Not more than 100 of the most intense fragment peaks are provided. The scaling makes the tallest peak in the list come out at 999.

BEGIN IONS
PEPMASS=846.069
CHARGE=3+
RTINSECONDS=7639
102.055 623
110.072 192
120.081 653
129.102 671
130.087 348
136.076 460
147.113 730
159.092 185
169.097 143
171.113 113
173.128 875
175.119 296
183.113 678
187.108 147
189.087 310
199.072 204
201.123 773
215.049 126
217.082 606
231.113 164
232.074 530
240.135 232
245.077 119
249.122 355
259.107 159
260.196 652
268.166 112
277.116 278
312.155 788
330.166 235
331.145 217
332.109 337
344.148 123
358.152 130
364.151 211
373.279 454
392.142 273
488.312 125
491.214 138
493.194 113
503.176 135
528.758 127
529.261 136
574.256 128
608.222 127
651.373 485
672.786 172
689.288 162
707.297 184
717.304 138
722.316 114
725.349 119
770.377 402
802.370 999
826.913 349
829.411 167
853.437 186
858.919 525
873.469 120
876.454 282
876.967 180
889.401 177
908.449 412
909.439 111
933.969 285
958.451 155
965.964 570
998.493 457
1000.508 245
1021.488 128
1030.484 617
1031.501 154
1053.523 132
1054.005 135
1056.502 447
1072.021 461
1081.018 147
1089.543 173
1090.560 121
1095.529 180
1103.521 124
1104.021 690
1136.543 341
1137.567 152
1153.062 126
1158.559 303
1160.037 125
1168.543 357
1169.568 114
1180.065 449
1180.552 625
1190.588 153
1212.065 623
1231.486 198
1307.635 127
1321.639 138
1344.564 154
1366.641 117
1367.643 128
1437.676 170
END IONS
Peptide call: ISEFEDVIGQRM[Oxidation]DFSDYDLLK - 99%
Elemental formula: C112H170N26O39S; Calculated monoisotopic mass: 2535.1839 Da; Protein match: Meprin A subunit beta (Mep1b, Q61847); Taxon: Mus musculus; Precursor neutral mass: 2535.185 Da
Fragment annotation: 802.370 -> y13²⁺, 173.128 -> a2, 312.155 -> b3-H2O, 201.123 -> b2, 147.113 -> y1, 1104.021 -> y18²⁺, 183.113 -> b2-H2O, 129.102 -> y1-H2O, 120.081 -> imm(F), 260.196 -> y2, 102.055 -> imm(E), 1212.065 -> y20²⁺, 1030.484 -> y17²⁺, 217.082 -> int(SE), 965.964 -> y16²⁺, 858.919 -> y14²⁺, 651.373 -> y5, 1072.021 -> y18-CH4SO²⁺, 136.076 -> imm(Y), 998.493 -> y17-CH4SO²⁺, 373.279 -> y3, 1180.065 -> y20-CH4SO²⁺, 908.449 -> y15²⁺, 770.377 -> y13-CH4SO²⁺, 1168.543 -> y19²⁺, 249.122 -> int(EF-CO), 826.913 -> y14-CH4SO²⁺, 130.087 -> y1-NH3, 1136.543 -> y19-CH4SO²⁺, 189.087 -> int(SE-CO), 933.969 -> y16-CH4SO²⁺, 876.454 -> y15-CH4SO²⁺, 277.116 -> int(EF), 1000.508 -> y8, 330.166 -> b3, 364.151 -> int(SEF), 199.072 -> int(SE-H2O), 853.437 -> y7, 259.107 -> int(EF-H2O), 491.214 -> int(FEDV), 1021.488 -> y17-H2O²⁺, 488.312 -> y4, 1160.037 -> y19-NH3²⁺, 344.148 -> int(EDV), 245.077 -> int(ED), 493.194 -> int(SEFE), 171.113 -> int(IG)

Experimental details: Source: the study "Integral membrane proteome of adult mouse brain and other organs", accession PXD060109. The sample was taken from Mus musculus. Recorded for this sample: genotype: wild type; material: intestine; extract: integral membrane fraction (carbonate-extracted); time: adult. Proteolysis was carried out with trypsin.